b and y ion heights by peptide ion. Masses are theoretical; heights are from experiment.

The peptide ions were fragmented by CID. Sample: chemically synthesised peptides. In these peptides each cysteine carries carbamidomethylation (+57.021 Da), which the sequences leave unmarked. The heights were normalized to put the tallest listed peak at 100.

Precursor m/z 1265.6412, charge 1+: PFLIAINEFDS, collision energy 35
1. {358.21, 3} = b3
2. {471.30, 13} = b4
3. {497.19, 2} = y4
4. {542.33, 26} = b5
5. {611.23, 7} = y5
6. {655.42, 35} = b6
7. {724.31, 12} = y6
8. {769.46, 12} = b7
9. {795.35, 10} = y7
10. {898.50, 39} = b8
11. {908.44, 8} = y8
12. {1021.52, 4} = y9
13. {1045.57, 34} = b9
14. {1160.60, 100} = b10

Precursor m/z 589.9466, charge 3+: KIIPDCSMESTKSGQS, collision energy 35
1. {347.67, 3} = y7^2+
2. {355.27, 50} = b3
3. {378.16, 8} = y4
4. {407.71, 3} = b7^2+
5. {412.19, 3} = y8^2+
6. {452.32, 3} = b4
7. {473.23, 8} = b8^2+
8. {477.71, 4} = y9^2+
9. {506.26, 11} = y5
10. {521.23, 4} = y10^2+
11. {537.75, 33} = b9^2+
12. {567.35, 4} = b5
13. {581.27, 17} = b10^2+
14. {607.30, 8} = y6
15. {631.79, 6} = b11^2+
16. {658.76, 6} = y12^2+
17. {694.34, 22} = y7
18. {695.84, 22} = b12^2+
19. {707.28, 100} = y13^2+
20. {727.38, 6} = b6
21. {739.35, 6} = b13^2+
22. {763.83, 4} = y14^2+
23. {767.87, 7} = b14^2+
24. {814.41, 8} = b7
25. {820.37, 7} = y15^2+
26. {823.38, 15} = y8
27. {831.89, 93} = b15^2+
28. {945.45, 6} = b8
29. {1074.50, 3} = b9

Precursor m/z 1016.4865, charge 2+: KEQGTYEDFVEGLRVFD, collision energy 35
1. {380.18, 3} = y3
2. {386.20, 2} = b3
3. {443.22, 1} = b4
4. {536.28, 21} = y4
5. {544.27, 4} = b5
6. {649.37, 5} = y5
7. {706.39, 64} = y6
8. {707.34, 16} = b6
9. {744.85, 1} = y12^2+
10. {795.38, 1} = y13^2+
11. {823.89, 2} = y14^2+
12. {826.90, 25} = b14^2+
13. {835.43, 44} = y7
14. {836.38, 19} = b7
15. {876.43, 16} = b15^2+
16. {887.92, 5} = y15^2+
17. {934.50, 31} = y8
18. {949.97, 47} = b16^2+
19. {951.41, 55} = b8
20. {952.44, 21} = y16^2+
21. {1081.57, 100} = y9
22. {1098.47, 6} = b9
23. {1196.59, 43} = y10
24. {1197.54, 29} = b10
25. {1325.64, 33} = y11
26. {1326.58, 36} = b11
27. {1383.61, 3} = b12
28. {1488.70, 31} = y12
29. {1496.69, 11} = b13
30. {1589.75, 10} = y13
31. {1646.77, 25} = y14
32. {1774.83, 5} = y15
33. {1903.87, 8} = y16

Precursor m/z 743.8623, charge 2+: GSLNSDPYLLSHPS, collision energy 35
1. {340.16, 8} = y3
2. {372.19, 3} = b4
3. {427.19, 17} = y4
4. {459.22, 4} = b5
5. {540.28, 39} = y5
6. {558.27, 2} = y10^2+
7. {574.25, 19} = b6
8. {615.29, 4} = y11^2+
9. {642.81, 1} = b12^2+
10. {653.36, 19} = y6
11. {671.84, 18} = y12^2+
12. {691.34, 3} = b13^2+
13. {715.35, 2} = y13^2+
14. {816.43, 5} = y7
15. {834.36, 14} = b8
16. {913.48, 100} = y8
17. {947.45, 27} = b9
18. {1028.50, 30} = y9
19. {1060.53, 20} = b10
20. {1115.54, 23} = y10
21. {1147.56, 8} = b11
22. {1229.58, 12} = y11
23. {1284.62, 6} = b12

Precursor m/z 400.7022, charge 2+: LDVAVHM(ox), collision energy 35
1. {166.05, 6} = y1
2. {229.12, 40} = b2
3. {237.11, 16} = y4^2+
4. {286.65, 12} = y5^2+
5. {303.11, 17} = y2
6. {328.19, 19} = b3
7. {344.16, 2} = y6^2+
8. {473.22, 49} = y4
9. {498.29, 7} = b5
10. {572.29, 100} = y5
11. {635.35, 4} = b6
12. {687.31, 13} = y6